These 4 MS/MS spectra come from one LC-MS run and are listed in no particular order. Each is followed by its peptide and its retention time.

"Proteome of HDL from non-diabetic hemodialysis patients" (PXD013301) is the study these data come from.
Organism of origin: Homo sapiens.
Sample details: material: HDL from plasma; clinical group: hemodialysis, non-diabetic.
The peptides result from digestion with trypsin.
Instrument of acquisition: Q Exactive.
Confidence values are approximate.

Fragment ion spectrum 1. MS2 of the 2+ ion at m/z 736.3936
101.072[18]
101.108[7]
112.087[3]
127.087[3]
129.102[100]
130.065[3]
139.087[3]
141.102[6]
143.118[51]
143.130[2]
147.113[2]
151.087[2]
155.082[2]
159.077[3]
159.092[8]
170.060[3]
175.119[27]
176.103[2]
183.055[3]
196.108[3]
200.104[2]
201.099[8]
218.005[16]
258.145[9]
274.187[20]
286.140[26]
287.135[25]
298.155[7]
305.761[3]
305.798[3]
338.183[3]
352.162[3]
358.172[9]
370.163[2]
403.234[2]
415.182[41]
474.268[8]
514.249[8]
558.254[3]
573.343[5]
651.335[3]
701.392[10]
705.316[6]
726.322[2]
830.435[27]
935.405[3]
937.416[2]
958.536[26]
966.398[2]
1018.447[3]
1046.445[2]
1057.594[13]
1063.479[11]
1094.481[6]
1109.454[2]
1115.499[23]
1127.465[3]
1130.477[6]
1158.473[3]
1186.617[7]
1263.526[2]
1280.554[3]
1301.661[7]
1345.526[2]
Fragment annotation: 143.12 is a1, 415.18 is b3, 830.44 is y7, 175.12 is y1, 286.14 is b2, 958.54 is y8, 274.19 is y2, 101.07 is Q immonium, 1057.59 is y9, 701.39 is y6, 258.15 is a2, 514.25 is b4, 474.27 is y4, 1301.66 is y11, 101.11 is K immonium, 573.34 is y5, 651.34 is y11++, 112.09 is R-NH3 immonium, 403.23 is y3
Proposed peptide: [Carbamidomethyl]-LDEVKEQVAEVR
Estimated probability: 90%
tR = 24.0 min

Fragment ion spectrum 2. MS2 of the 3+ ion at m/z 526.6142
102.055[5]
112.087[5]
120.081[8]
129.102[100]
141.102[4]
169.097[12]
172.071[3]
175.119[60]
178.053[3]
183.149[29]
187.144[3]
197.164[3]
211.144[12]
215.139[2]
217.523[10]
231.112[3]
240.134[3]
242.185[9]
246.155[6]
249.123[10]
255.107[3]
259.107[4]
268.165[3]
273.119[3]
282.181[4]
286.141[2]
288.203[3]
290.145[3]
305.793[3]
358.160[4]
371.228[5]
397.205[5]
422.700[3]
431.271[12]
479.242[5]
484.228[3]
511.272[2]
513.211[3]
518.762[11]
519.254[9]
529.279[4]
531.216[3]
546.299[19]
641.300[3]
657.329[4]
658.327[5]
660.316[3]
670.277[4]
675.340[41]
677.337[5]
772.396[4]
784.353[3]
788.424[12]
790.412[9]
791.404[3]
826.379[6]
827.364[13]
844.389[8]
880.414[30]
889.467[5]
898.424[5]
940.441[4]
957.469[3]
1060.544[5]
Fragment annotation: 175.12 is y1, 675.34 is y5, 546.30 is y4, 788.42 is y6, 431.27 is y3, 242.19 is b2, 790.41 is b7, 120.08 is F immonium, 246.16 is y2, 1060.54 is y9, 102.06 is E immonium, 889.47 is y7, 371.23 is b3, 112.09 is R-NH3 immonium, 772.40 is b7-H2O, 657.33 is y5-H2O, 358.16 is internal LED, 660.32 is y11-NH3++, 273.12 is internal GNT, 255.11 is internal GNT-H2O
Proposed peptide: LKEFGNTLEDK[Carbamidomethyl]AR
Estimated probability: 85%
tR = 21.6 min

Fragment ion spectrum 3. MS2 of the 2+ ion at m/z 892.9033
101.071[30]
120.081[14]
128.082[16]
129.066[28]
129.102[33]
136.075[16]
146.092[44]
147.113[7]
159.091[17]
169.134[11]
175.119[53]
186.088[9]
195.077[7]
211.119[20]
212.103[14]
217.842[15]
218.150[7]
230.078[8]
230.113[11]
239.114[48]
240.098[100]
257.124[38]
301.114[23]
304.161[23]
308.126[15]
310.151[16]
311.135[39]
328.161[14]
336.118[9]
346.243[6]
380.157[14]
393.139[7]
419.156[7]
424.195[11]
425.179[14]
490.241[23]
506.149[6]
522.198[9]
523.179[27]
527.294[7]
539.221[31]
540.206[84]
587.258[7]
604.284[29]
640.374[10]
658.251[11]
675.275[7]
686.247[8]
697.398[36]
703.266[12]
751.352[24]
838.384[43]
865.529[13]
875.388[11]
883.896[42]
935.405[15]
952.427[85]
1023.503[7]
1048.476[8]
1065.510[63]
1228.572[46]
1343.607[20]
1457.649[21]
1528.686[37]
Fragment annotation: 240.10 is b2-NH3, 952.43 is y7, 540.21 is b5-NH3, 1065.51 is y8, 175.12 is y1, 239.11 is b2-H2O, 1228.57 is y9, 838.38 is y6, 883.90 is parent-H2O++, 311.14 is b3-NH3, 257.12 is b2, 1528.69 is y12, 539.22 is b5-H2O, 101.07 is a1, 604.28 is y4, 751.35 is y5, 301.11 is internal AND, 490.24 is y3, 304.16 is y2, 1457.65 is y11, 1343.61 is y10, 159.09 is W immonium, 136.08 is Y immonium, 310.15 is b3-H2O, 935.41 is y7-NH3, 328.16 is b3, 425.18 is b4-NH3, 120.08 is F immonium, 703.27 is b6-NH3, 424.20 is b4-H2O, 186.09 is internal AN, 230.08 is internal ND, 1048.48 is y8-NH3, 393.14 is internal NDY, 587.26 is y4-NH3
Proposed peptide: QQANDYLNSFNWER
Estimated probability: 99%
tR = 38.4 min

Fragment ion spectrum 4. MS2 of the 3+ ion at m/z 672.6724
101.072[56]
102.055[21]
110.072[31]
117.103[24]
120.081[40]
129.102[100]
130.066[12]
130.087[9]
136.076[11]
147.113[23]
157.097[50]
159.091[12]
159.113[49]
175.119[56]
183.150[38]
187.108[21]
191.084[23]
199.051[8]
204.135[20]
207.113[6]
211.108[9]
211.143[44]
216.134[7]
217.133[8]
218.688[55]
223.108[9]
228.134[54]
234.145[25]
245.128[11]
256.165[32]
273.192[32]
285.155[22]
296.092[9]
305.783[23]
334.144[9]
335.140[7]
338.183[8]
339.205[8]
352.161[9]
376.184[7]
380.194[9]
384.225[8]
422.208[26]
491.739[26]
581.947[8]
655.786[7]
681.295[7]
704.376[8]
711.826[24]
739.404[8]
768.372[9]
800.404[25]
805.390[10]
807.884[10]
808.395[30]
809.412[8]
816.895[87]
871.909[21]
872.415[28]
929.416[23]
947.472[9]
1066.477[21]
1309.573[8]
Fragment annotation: 129.10 is a2, 816.90 is y14++, 101.07 is Q immonium, 228.13 is internal VQ, 157.10 is b2, 211.14 is internal PI, 120.08 is F immonium, 183.15 is internal PI-CO, 256.17 is b3, 110.07 is H immonium, 808.40 is y14-NH3++, 872.42 is y15-NH3++, 422.21 is y4, 234.15 is y2, 711.83 is y12++, 147.11 is y1, 929.42 is y8, 285.16 is internal GVQ, 1066.48 is y9, 102.06 is E immonium, 871.91 is y15-H2O++, 807.88 is y14-H2O++, 768.37 is y13++, 130.09 is y1-NH3, 384.23 is b4, 339.21 is internal QPI, 1309.57 is y11, 704.38 is internal PILNEH, 681.30 is y6, 216.13 is y2-H2O
Proposed peptide: VGVQPILNEHTFC[Carbamidomethyl]VGMSK
Estimated probability: 99%
tR = 34.7 min